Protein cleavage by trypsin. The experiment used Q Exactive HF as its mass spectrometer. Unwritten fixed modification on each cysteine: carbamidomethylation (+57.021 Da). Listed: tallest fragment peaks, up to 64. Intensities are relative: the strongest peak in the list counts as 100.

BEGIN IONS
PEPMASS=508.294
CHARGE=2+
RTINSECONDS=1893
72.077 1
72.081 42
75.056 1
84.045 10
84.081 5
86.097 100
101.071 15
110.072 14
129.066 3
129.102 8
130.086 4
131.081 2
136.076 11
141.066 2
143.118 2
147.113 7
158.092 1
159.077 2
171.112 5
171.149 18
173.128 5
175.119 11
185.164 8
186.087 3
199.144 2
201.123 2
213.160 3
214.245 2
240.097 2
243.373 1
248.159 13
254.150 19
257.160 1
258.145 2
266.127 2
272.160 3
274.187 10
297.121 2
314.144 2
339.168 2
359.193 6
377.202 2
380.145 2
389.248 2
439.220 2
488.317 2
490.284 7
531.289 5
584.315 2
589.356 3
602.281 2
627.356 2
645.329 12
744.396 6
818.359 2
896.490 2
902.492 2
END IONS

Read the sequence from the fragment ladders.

The precursor is at m/z 508.294, its charge is 2+, and its neutral mass is 1014.573 Da.

In the y series, reading runs from the C-terminus and begins at water plus a proton (19.018):
y1 147.113: +128.095 = K
y2 248.159: +101.046 = T
y3 377.202: +129.043 = E
y4 490.284: +113.082 = L/I
y5 589.356: +99.072 = V
y(n) 902.492: +313.136 = a gap, not read here
Difference between MH+ and the last y ion: 113.09 = L/I

What the steps support is L<313.136>VLETK; they leave the rest open. I and L are not distinguished.

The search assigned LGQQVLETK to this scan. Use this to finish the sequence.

313.136 Da is GQQ, whose residues add up to 313.139.
Whole peptide: calculated 1014.571 Da, measured 1014.573.

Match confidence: very high
Explained peaks: 86.097 = imm. L/I; 72.081 = imm. V; 101.071 = imm. Q; 248.159 = y2; 84.045 = imm. E-H2O; 185.164 = VL-CO internal; 129.102 = y1-H2O; 147.113 = y1; 490.284 = y4; 359.193 = y3-H2O; 171.112 = b2; 84.081 = imm. K-NH3; 130.086 = y1-NH3; 213.160 = VL internal; 589.356 = y5; 186.087 = GQ internal; 314.144 = GQQ internal; 143.118 = a2; 377.202 = y3; 902.492 = y8; 158.092 = GQ-CO internal